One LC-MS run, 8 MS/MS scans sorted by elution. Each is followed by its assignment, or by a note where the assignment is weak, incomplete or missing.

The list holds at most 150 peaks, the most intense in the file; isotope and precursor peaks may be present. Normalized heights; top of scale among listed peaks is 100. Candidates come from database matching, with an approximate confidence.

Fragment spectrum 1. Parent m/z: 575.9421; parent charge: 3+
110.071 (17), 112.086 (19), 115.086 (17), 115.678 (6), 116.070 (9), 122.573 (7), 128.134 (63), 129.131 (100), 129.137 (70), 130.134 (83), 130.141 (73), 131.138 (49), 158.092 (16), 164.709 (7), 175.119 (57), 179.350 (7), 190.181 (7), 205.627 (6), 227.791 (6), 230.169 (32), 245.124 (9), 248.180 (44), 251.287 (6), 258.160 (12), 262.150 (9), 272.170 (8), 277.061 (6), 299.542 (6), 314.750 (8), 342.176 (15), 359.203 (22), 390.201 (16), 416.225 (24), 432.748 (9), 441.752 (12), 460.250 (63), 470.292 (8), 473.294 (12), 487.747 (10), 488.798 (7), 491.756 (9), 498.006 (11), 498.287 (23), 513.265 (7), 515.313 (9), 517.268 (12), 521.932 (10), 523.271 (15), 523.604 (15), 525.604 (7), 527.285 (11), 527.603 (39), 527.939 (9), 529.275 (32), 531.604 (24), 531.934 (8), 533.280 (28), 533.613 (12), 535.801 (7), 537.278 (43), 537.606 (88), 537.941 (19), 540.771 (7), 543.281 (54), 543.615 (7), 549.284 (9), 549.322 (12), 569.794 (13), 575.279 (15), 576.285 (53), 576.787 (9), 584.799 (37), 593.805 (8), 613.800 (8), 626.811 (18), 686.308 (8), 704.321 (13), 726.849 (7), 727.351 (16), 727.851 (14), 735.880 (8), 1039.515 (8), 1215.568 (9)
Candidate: [TMT6plex]-ERPS[Phospho]SREDTPSR
Est. probability: 55%
Also possible: [TMT6plex]-ERPSS[Phospho]REDTPSR [45%]
The peaks do not settle the modification site.
Species: Homo sapiens; Observed mass: 1724.804 Da
Assigned peaks for the first candidate: 129.131 [reporter ion], 130.134 [reporter ion], 130.141 [reporter ion], 129.137 [reporter ion], 128.134 [reporter ion], 460.250 [y4], 175.119 [y1], 543.281 [p-H3PO4^3], 131.138 [reporter ion], 584.799 [b8-H3PO4^2], 230.169 [whole tag], 498.287 [b2-NH3], 359.203 [y3], 112.086 [Imm-R-NH3], 158.092 [y1-NH3], 342.176 [y3-NH3], 704.321 [y6], 258.160 [b2^2], 527.285 [b7-H3PO4^2], 245.124 [y2-NH3], 515.313 [b2], 262.150 [y2], 686.308 [y6-H2O], 543.615 [p-H3PO4^3 13C], 122.573 [y2-H2O^2]

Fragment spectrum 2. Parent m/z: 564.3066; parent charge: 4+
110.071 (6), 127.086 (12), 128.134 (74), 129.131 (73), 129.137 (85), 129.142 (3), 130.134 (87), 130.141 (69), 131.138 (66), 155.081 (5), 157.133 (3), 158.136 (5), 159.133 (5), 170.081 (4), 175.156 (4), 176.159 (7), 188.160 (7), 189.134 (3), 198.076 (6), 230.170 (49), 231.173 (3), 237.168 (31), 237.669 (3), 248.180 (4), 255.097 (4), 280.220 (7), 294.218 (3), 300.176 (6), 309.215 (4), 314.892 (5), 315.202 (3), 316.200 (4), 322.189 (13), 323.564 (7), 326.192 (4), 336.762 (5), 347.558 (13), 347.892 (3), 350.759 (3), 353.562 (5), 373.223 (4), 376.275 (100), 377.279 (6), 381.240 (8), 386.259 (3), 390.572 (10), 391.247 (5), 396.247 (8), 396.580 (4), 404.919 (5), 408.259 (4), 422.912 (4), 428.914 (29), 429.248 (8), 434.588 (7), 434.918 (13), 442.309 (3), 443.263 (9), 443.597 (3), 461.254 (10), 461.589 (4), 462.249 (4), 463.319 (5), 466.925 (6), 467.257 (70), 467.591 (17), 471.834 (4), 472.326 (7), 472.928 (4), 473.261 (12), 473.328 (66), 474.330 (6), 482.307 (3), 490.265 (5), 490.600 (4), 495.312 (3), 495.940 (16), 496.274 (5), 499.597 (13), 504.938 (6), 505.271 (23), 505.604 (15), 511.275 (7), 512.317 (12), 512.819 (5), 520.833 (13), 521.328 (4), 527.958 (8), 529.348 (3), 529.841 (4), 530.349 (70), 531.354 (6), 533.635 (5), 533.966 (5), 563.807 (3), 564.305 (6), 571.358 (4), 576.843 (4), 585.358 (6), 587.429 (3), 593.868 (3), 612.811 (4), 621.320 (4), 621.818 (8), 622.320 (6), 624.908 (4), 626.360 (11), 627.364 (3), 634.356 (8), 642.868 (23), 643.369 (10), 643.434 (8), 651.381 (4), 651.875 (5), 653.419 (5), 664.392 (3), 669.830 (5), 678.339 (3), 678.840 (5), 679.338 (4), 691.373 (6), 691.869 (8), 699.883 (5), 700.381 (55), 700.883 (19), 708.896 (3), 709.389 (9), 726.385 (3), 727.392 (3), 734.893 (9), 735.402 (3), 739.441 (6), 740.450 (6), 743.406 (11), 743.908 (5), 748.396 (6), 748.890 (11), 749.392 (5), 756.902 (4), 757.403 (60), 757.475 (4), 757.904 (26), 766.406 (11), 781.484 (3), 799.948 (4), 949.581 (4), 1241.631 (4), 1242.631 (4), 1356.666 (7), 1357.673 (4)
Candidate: [TMT6plex]-K[TMT6plex]LS[Phospho]RDEDDNLGPK[TMT6plex]
Est. probability: 99%
Also possible: none
Formula: C85[13C]12H164N22[15N]3O33P; Calculated mass: 2253.1975 Da; Species: Homo sapiens; Observed mass: 2253.197 Da; Residues whose order the peaks leave open: S3-D8
Assigned peaks: 376.275 [y1], 130.134 [reporter ion], 129.137 [reporter ion], 128.134 [reporter ion], 129.131 [reporter ion], 530.349 [y3], 130.141 [reporter ion], 473.328 [y2], 131.138 [reporter ion], 757.403 [b9-H3PO4^2], 700.381 [b8-H3PO4^2], 230.170 [whole tag], 237.168 [y2^2], 757.904 [b9-H3PO4^2 13C], 642.868 [b7-H3PO4^2], 700.883 [b8-H3PO4^2 13C], 520.833 [b5-H3PO4^2], 127.086 [GP-CO internal], 643.369 [b7-H3PO4^2 13C], 643.434 [y4], 585.358 [b6-H3PO4^2], 474.330 [y2 13C], 531.354 [y3 13C], 377.279 [y1 13C], 564.305 [p^4], 463.319 [b4-H3PO4^2], 155.081 [GP internal], 757.475 [y5], 587.429 [b1], 350.759 [b2^2], 231.173 [whole tag 13C], 129.142 [reporter ion], 237.669 [y2^2 13C], 294.218 [b1^2]

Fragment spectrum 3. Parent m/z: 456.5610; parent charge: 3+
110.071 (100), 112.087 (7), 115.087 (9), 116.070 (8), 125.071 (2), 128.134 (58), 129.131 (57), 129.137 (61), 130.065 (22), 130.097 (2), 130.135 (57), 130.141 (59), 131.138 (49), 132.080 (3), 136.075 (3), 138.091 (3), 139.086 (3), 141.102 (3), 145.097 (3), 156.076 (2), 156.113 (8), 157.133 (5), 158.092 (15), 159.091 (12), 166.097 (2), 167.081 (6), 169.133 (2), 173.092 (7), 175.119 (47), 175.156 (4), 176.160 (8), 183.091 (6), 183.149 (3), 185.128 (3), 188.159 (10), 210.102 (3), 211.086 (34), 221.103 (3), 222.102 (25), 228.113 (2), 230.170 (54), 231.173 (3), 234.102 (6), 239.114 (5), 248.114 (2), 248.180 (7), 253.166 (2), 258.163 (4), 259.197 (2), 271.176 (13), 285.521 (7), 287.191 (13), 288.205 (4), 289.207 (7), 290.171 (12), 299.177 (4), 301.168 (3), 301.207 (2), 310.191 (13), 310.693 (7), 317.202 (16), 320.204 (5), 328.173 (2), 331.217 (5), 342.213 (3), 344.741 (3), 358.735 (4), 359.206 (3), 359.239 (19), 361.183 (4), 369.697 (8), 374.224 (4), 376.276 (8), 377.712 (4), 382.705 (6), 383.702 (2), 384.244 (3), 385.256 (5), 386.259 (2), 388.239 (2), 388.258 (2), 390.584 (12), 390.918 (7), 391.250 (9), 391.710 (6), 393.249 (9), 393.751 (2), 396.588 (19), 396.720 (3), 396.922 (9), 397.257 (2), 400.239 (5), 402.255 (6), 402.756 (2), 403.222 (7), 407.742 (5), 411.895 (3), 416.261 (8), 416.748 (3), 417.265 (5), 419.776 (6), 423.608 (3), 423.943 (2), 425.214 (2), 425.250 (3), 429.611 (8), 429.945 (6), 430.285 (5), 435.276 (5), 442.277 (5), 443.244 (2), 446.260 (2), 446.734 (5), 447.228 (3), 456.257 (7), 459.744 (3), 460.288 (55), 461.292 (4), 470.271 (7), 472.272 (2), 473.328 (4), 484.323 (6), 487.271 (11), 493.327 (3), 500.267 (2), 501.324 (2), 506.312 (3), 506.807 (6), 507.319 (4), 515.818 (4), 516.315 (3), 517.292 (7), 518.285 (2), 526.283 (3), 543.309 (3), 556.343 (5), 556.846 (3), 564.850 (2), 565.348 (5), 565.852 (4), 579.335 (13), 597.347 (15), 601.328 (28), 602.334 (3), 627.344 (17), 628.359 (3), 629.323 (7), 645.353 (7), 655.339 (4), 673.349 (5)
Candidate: [TMT6plex]-STS[Phospho]WHTALR
Est. probability: 70%
Also possible: [TMT6plex]-ST[Phospho]SWHTALR [30%]
The peaks do not settle the modification site.
Species: Homo sapiens; Observed mass: 1366.661 Da
Assigned peaks for the first candidate: 110.071 [Imm-H], 129.137 [reporter ion], 130.141 [reporter ion], 128.134 [reporter ion], 129.131 [reporter ion], 130.135 [reporter ion], 460.288 [y4], 230.170 [whole tag], 131.138 [reporter ion], 175.119 [y1], 359.239 [y3], 317.202 [b1], 158.092 [y1-NH3], 597.347 [y5], 579.335 [y5-H2O], 271.176 [y2-NH3], 290.171 [y5-H2O^2], 159.091 [Imm-W], 487.271 [b3-H3PO4], 289.207 [a1], 112.087 [Imm-R-NH3], 442.277 [y4-H2O], 400.239 [b2-H2O], 673.349 [b4-H3PO4], 299.177 [y5^2], 461.292 [y4 13C], 288.205 [y2], 231.173 [whole tag 13C], 342.213 [y3-NH3], 383.702 [y6-NH3^2]

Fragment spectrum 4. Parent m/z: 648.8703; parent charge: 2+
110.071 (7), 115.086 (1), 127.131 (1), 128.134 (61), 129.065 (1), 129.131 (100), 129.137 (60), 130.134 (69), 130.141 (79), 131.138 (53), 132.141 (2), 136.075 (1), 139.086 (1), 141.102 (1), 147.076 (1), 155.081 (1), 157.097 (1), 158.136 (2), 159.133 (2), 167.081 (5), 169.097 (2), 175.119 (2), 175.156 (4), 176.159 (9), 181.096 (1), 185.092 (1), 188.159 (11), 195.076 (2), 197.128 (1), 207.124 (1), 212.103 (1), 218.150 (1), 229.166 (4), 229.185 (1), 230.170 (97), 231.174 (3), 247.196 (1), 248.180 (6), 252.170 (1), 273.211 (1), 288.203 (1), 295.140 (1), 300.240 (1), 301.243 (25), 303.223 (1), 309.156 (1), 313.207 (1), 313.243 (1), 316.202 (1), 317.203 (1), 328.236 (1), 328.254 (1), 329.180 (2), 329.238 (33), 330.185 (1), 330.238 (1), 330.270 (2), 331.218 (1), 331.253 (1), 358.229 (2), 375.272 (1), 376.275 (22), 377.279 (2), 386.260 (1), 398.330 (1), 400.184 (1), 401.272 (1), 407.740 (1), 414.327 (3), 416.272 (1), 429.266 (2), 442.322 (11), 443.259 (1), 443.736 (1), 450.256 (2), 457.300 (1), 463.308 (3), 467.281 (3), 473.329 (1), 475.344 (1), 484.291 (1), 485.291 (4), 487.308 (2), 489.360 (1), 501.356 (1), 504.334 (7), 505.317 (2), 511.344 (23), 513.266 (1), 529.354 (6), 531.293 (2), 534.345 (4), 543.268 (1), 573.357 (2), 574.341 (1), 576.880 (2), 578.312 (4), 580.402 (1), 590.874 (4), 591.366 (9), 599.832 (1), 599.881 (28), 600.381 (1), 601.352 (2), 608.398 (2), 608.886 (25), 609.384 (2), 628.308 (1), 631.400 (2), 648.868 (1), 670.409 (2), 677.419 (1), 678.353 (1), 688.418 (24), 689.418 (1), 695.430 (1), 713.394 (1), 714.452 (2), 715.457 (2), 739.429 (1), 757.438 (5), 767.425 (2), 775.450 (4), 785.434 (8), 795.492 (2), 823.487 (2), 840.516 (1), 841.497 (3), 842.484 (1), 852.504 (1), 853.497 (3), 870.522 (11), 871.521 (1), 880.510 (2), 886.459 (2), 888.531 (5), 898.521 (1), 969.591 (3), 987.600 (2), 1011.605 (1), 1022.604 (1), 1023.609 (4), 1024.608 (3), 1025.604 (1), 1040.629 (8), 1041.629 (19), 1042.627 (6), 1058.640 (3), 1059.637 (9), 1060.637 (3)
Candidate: [TMT6plex]-VIS[Phospho]PSQK[TMT6plex]
Est. probability: 99%
Also possible: none
Formula: C49[13C]8H100N11[15N]2O18P; Calculated mass: 1295.7256 Da; Species: Homo sapiens; Observed mass: 1295.726 Da; Residues whose order the peaks leave open: none
Assigned peaks: 129.131 [reporter ion], 230.170 [whole tag], 130.141 [reporter ion], 130.134 [reporter ion], 128.134 [reporter ion], 129.137 [reporter ion], 131.138 [reporter ion], 329.238 [b1], 599.881 [p-H3PO4^2], 301.243 [a1], 688.418 [y4], 511.344 [b3-H3PO4], 376.275 [y1], 870.522 [y6-H3PO4], 442.322 [b2], 591.366 [y3], 504.334 [y2], 757.438 [y5-H3PO4], 231.174 [whole tag 13C], 414.327 [a2], 487.308 [y2-NH3], 377.279 [y1 13C], 823.487 [b6-H3PO4], 670.409 [y4-H2O], 132.141 [reporter ion 13C], 608.398 [b4-H3PO4], 573.357 [y3-H2O], 127.131 [reporter ion], 600.381 [p-H3PO4^2 13C], 695.430 [b5-H3PO4], 871.521 [y6-H3PO4 13C], 574.341 [y3-NH3], 648.868 [p^2], 689.418 [y4 13C], 330.238 [b1 13C]

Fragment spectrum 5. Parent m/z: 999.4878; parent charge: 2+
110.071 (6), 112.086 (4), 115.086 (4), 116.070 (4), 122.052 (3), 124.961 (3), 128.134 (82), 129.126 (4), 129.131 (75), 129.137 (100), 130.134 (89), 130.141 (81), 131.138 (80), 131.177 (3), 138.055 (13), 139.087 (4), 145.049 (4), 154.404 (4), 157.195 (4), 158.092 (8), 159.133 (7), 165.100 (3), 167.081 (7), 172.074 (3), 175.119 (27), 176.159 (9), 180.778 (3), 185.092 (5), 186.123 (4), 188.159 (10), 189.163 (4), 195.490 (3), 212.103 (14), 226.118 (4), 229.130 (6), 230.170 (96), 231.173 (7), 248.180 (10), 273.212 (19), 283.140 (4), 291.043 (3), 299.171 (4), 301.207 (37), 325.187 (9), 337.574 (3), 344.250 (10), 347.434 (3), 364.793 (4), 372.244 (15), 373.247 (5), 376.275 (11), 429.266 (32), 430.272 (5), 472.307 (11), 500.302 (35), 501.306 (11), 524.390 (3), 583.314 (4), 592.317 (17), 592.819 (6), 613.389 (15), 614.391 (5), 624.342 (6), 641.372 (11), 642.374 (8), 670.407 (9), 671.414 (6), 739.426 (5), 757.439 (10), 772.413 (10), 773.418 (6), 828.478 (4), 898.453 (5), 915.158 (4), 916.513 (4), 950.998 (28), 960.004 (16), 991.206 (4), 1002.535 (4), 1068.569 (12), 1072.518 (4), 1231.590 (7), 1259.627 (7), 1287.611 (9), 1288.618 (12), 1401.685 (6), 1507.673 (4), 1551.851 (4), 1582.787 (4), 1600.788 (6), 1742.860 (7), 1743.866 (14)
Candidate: [TMT6plex]-AAGALGSASSGS[Phospho]MPNLAAR
Est. probability: 95%
Also possible: none
Formula: C76[13C]4H138N24[15N]O30PS; Calculated mass: 1996.9604 Da; Species: Homo sapiens; Observed mass: 1996.961 Da; Residues whose order the peaks leave open: G11-S12, P14-A18
Assigned peaks: 129.137 [reporter ion], 230.170 [whole tag], 130.134 [reporter ion], 128.134 [reporter ion], 130.141 [reporter ion], 131.138 [reporter ion], 129.131 [reporter ion], 301.207 [b1], 500.302 [b4], 429.266 [b3], 175.119 [y1], 273.212 [a1], 372.244 [b2], 613.389 [b5], 1288.618 [y14-H3PO4 13C], 501.306 [b4 13C], 472.307 [a4], 641.372 [y6], 772.413 [y7], 344.250 [a2], 757.439 [b7], 1287.611 [y14-H3PO4], 670.407 [b6], 325.187 [PNL internal], 642.374 [y6 13C], 158.092 [y1-NH3], 231.173 [whole tag 13C], 1259.627 [b13-H3PO4], 229.130 [y2-NH3], 773.418 [y7 13C], 624.342 [y6-NH3], 671.414 [b6 13C], 898.453 [y9-H3PO4], 430.272 [b3 13C], 739.426 [b7-H2O], 373.247 [b2 13C], 614.391 [b5 13C], 1072.518 [y11-H3PO4], 828.478 [b8], 299.171 [NLA internal], 1002.535 [b10], 112.086 [Imm-R-NH3], 129.126 [reporter ion]

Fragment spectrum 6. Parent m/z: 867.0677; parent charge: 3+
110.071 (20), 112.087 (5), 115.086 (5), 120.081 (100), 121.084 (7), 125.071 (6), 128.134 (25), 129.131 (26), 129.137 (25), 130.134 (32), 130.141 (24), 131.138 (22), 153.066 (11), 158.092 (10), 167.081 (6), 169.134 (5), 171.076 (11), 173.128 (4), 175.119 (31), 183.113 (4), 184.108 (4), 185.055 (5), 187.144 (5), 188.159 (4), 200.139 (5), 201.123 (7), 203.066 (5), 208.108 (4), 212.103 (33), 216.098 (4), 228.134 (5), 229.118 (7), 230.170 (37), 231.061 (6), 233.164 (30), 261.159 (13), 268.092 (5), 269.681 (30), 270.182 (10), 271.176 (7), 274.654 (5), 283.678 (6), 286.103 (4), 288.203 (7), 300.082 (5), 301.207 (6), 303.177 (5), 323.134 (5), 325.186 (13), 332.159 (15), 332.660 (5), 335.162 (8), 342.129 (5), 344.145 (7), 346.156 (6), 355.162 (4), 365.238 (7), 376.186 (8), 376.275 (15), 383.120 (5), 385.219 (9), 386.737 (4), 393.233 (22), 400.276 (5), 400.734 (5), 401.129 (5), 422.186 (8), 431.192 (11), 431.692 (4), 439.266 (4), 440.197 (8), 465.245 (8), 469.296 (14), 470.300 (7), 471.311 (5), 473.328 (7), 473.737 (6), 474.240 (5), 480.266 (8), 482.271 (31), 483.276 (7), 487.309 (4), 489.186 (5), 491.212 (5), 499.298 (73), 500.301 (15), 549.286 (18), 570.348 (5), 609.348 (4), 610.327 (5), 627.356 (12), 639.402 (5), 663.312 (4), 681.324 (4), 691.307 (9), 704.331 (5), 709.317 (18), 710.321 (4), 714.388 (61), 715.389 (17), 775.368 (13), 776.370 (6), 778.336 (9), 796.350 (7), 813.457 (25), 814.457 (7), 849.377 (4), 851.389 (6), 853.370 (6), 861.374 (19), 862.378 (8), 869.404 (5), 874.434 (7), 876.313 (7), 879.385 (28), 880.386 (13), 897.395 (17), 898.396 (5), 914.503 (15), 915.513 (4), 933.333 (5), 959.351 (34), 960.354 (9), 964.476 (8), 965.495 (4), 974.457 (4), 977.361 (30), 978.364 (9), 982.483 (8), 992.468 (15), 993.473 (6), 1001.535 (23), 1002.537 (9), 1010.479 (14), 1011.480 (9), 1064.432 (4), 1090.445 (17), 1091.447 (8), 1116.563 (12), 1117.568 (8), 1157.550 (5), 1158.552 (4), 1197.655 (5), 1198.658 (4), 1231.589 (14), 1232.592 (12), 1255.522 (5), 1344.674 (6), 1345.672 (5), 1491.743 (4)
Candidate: [TMT6plex]-YSS[Phospho]C[Carbamidomethyl]STIFLDDSTVSQPNLR
Est. probability: 90%
Also possible: [TMT6plex]-YSSC[Carbamidomethyl]S[Phospho]TIFLDDSTVSQPNLR [5%]
The peaks do not settle the modification site.
Formula: C105[13C]4H173N27[15N]O41PS; Calculated mass: 2598.1876 Da; Species: Homo sapiens; Observed mass: 2598.181 Da; Residues whose order the peaks leave open: S3-I7, P17-N18
Assigned peaks for the first candidate: 120.081 [Imm-F], 499.298 [y4], 714.388 [y6], 230.170 [whole tag], 212.103 [PN internal], 130.134 [reporter ion], 482.271 [y4-NH3], 175.119 [y1], 233.164 [IF-CO internal], 977.361 [b6-H2O], 129.131 [reporter ion], 129.137 [reporter ion], 128.134 [reporter ion], 813.457 [y7], 130.141 [reporter ion], 1001.535 [y9], 131.138 [reporter ion], 393.233 [b1], 549.286 [b3-H3PO4], 709.317 [b4-H3PO4], 897.395 [b6-H3PO4], 1090.445 [b7-H2O], 715.389 [y6 13C], 914.503 [y8], 500.301 [y4 13C], 1010.479 [b7-H3PO4], 1231.589 [y11], 261.159 [IF internal], 325.186 [PNL internal], 627.356 [y5], 1232.592 [y11 13C], 1116.563 [y10], 158.092 [y1-NH3], 385.219 [y3-NH3], 1002.537 [y9 13C], 978.364 [b6-H2O 13C], 1011.480 [b7-H3PO4 13C], 480.266 [b2], 1117.568 [y10 13C], 376.186 [FLD internal], 1091.447 [b7-H2O 13C], 365.238 [a1], 201.123 [TV internal], 483.276 [y4-NH3 13C], 121.084 [Imm-F 13C], 271.176 [y2-NH3], 814.457 [y7 13C], 344.145 [LDD internal], 876.313 [b5-H2O], 229.118 [LD internal], 288.203 [y2], 796.350 [b5-H3PO4], 1344.674 [y12], 231.061 [DD internal], 200.139 [NL-CO internal], 112.087 [Imm-R-NH3], 491.212 [FLDD internal], 1255.522 [b8], 898.396 [b6-H3PO4 13C], 228.134 [NL internal], 610.327 [y5-NH3], 1157.550 [b8-H3PO4], 203.066 [DS internal], 1345.672 [y12 13C], 185.055 [DS-H2O internal], 173.128 [TV-CO internal], 183.113 [TV-H2O internal], 710.321 [b4-H3PO4 13C], 184.108 [PN-CO internal], 1491.743 [y13], 1158.552 [b8-H3PO4 13C], 216.098 [SQ internal], 915.513 [y8 13C]

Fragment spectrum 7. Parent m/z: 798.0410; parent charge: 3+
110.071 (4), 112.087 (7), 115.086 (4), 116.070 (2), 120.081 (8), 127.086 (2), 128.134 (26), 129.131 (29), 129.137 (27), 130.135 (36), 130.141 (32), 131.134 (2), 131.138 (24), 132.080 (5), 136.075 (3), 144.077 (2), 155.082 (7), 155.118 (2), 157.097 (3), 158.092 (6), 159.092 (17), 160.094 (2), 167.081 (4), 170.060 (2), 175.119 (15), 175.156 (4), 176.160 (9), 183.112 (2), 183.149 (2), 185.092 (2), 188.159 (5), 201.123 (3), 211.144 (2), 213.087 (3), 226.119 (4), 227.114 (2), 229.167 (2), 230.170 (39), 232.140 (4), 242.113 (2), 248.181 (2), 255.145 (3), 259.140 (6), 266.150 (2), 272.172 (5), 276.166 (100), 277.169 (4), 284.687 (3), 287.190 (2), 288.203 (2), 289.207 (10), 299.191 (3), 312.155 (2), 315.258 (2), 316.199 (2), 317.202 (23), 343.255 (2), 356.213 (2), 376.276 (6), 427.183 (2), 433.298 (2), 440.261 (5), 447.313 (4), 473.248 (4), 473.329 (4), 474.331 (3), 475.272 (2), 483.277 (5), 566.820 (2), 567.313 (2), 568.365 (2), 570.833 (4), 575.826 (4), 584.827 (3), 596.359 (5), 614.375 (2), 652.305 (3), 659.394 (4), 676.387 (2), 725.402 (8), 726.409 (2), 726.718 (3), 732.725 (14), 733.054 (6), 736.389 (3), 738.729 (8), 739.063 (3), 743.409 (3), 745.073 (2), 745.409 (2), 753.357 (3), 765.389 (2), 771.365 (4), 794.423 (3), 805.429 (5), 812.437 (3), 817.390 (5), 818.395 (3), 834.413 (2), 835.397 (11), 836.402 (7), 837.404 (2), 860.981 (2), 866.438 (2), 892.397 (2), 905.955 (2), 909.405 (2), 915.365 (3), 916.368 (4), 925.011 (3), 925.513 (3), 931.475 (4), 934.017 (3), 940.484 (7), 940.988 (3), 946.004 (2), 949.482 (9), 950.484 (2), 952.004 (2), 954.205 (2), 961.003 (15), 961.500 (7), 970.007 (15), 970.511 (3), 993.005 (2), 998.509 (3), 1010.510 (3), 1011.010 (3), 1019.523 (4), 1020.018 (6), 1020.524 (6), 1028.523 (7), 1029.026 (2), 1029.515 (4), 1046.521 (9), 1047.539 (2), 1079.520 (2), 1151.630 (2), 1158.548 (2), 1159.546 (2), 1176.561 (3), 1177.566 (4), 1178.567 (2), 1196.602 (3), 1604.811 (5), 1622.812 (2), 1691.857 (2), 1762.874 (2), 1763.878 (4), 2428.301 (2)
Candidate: [TMT6plex]-SPS[Phospho]LESLS[Phospho]RPPSLGFGDTR
Est. probability: 50%
Also possible: [TMT6plex]-SPS[Phospho]LESLSRPPS[Phospho]LGFGDTR [20%]; [TMT6plex]-SPSLES[Phospho]LS[Phospho]RPPSLGFGDTR [10%]; [TMT6plex]-SPSLES[Phospho]LSRPPS[Phospho]LGFGDTR [5%]
The peaks do not settle the modification site.
Species: Homo sapiens; Observed mass: 2391.101 Da
Assigned peaks for the first candidate: 276.166 [y2], 230.170 [whole tag], 130.135 [reporter ion], 130.141 [reporter ion], 129.131 [reporter ion], 129.137 [reporter ion], 128.134 [reporter ion], 131.138 [reporter ion], 317.202 [b1], 175.119 [y1], 835.397 [y8-NH3], 289.207 [a1], 949.482 [y9], 1046.521 [y10], 120.081 [Imm-F], 725.402 [b5-H3PO4], 1028.523 [y10-H2O], 112.087 [Imm-R-NH3], 836.402 [y8-NH3 13C], 259.140 [y2-NH3], 158.092 [y1-NH3], 483.277 [b3-H3PO4], 596.359 [b4-H3PO4], 167.081 [PS-H2O internal], 277.169 [y2 13C], 201.123 [SL internal], 925.513 [b7-H3PO4], 736.389 [y14-H3PO4^2], 652.305 [y6], 157.097 [PS-CO internal], 812.437 [b6-H3PO4], 765.389 [y7], 834.413 [y8-H2O], 892.397 [b6-H2O], 183.112 [SL-H2O internal], 950.484 [y9 13C], 185.092 [PS internal], 131.134 [reporter ion], 837.404 [y8-NH3 13C2], 726.409 [b5-H3PO4 13C]

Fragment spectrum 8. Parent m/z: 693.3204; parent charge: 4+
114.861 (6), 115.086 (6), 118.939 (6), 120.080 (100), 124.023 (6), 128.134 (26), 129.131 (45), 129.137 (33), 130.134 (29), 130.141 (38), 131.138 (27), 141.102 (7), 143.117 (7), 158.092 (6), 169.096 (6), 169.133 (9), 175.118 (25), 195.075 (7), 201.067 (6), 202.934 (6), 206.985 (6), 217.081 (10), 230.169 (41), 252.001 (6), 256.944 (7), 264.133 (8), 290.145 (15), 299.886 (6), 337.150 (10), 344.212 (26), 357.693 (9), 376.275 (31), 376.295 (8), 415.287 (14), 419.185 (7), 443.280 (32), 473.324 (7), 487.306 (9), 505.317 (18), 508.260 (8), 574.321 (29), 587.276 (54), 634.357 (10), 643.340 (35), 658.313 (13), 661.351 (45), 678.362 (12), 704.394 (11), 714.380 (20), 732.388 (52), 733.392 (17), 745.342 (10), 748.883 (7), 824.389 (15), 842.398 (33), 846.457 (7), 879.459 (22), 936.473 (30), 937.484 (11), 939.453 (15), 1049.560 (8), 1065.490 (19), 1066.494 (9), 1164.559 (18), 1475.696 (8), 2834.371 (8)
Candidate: [TMT6plex]-NVMSAFGLTDDQVS[Phospho]GPPSAPAEDR
Est. probability: 98%
Also possible: none
Formula: C111[13C]4H182N30[15N]O44PS; Calculated mass: 2769.2520 Da; Species: Homo sapiens; Observed mass: 2769.252 Da; Residues whose order the peaks leave open: T9-G15, P20-A21
Assigned peaks: 120.080 [Imm-F], 587.276 [y5], 732.388 [b5], 129.131 [reporter ion], 661.351 [b4], 230.169 [whole tag], 130.141 [reporter ion], 643.340 [b4-H2O], 129.137 [reporter ion], 842.398 [y8], 443.280 [b2], 936.473 [b7], 574.321 [b3], 130.134 [reporter ion], 131.138 [reporter ion], 344.212 [b1], 128.134 [reporter ion], 175.118 [y1], 879.459 [b6], 714.380 [b5-H2O], 1065.490 [y11-H3PO4], 1164.559 [y12-H3PO4], 733.392 [b5 13C], 824.389 [y8-H2O], 290.145 [y2], 939.453 [y9], 415.287 [a2], 658.313 [y6], 704.394 [a5], 937.484 [b7 13C], 745.342 [y7], 217.081 [TD internal], 1066.494 [y11-H3PO4 13C], 1049.560 [b8], 141.102 [AP-CO internal], 419.185 [y3], 169.096 [AP internal], 158.092 [y1-NH3]

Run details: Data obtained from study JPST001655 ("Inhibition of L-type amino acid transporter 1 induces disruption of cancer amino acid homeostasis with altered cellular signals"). The sample analysed here came from Homo sapiens. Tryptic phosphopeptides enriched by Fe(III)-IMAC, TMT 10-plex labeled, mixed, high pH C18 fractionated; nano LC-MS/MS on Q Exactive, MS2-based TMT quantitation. The protease used was trypsin. Spectra from Q Exactive.